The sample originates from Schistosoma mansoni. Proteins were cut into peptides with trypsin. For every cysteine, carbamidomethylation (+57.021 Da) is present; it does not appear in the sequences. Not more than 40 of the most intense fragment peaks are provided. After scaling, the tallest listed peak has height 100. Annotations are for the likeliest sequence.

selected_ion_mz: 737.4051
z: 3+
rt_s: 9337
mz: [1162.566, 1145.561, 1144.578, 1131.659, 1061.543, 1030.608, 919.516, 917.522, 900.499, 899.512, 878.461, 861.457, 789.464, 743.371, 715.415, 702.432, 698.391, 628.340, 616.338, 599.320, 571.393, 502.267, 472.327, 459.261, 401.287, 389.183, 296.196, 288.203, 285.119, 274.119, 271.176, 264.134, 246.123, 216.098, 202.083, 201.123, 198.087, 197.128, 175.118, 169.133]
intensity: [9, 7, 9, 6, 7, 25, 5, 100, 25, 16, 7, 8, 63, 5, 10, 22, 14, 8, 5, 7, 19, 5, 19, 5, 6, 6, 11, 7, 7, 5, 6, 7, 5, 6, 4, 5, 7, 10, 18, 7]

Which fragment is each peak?
y1 +R 175.12 | y2 +L 288.20 | y3 +I 401.29 | y4 +A 472.33 | y5 +V 571.39 | y6 +M 702.43 | y7 +S 789.46 | y8 +Q 917.52 | y8++ 459.26 | y9 +I 1030.61 | y10 +T 1131.66 | b5 616.34 | b6 +V 715.42 | y2-NH3 271.18 | y8-H2O 899.51 | y8-NH3 900.50 | b2-H2O 274.12 | b5-NH3 599.32 | b6-NH3 698.39 | b7-NH3 861.46 | b9-H2O 1061.54 | a2 264.13 | PV-CO internal 169.13 | PV internal 197.13 | NT-H2O internal 198.09 | SN internal 202.08 | NT internal 216.10 | PVV internal 296.20 | SMVA internal 389.18

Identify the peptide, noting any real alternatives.
QYKPVVYSNTIQSMVAILR 0.99

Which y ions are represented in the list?
y1, y2, y3, y4, y5, y6, y7, y8, y9 and y10.

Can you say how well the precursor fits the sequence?
The calculated m/z equals 737.4049; accordingly, the error equals +0.3 ppm.